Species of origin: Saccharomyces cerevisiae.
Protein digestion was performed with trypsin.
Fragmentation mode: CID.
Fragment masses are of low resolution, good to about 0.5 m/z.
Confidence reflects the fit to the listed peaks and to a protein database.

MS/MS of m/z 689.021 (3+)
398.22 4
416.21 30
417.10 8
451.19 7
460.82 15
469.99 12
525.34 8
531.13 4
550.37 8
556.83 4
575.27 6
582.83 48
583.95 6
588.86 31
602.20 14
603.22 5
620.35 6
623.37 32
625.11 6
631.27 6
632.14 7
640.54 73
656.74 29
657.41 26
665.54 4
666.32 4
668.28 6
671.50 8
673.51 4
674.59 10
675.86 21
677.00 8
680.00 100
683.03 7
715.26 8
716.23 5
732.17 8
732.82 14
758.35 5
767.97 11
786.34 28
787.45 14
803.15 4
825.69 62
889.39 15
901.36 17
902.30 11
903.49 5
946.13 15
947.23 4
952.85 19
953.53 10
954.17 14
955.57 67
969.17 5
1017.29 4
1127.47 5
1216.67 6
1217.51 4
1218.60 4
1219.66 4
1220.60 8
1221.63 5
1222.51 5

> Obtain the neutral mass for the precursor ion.
It comes to 2064.041 Da, via (m/z − 1.00728) × 3.

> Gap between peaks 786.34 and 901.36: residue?
The distance between the peaks is 115.02, which fits the residue mass of aspartate (D), 115.03.

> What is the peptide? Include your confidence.
1) [iTRAQ8plex]-RGATTEEDDALADQLR (prob. 0.99)

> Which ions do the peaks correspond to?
{"y_3-H2O": 398.22, "y_3": 416.21, "y_3 isotope": 417.10, "y_8^2": 451.19, "b_6^2": 460.82, "b_7^2": 525.34, "y_4": 531.13, "b_8^2": 582.83, "y_5": 602.20, "y_5 isotope": 603.22, "b_9^2": 640.54, "b_10^2": 675.86, "y_6": 715.26, "y_6 isotope": 716.23, "b_11^2": 732.82, "b_12^2": 767.97, "y_7": 786.34, "y_7 isotope": 787.45, "b_13^2": 825.69, "b_14^2": 889.39, "y_8": 901.36, "y_8 isotope": 902.30, "b_15^2": 946.13, "y_10-H2O": 1127.47}

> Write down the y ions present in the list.
y3, y4, y5, y6, y7 and y8.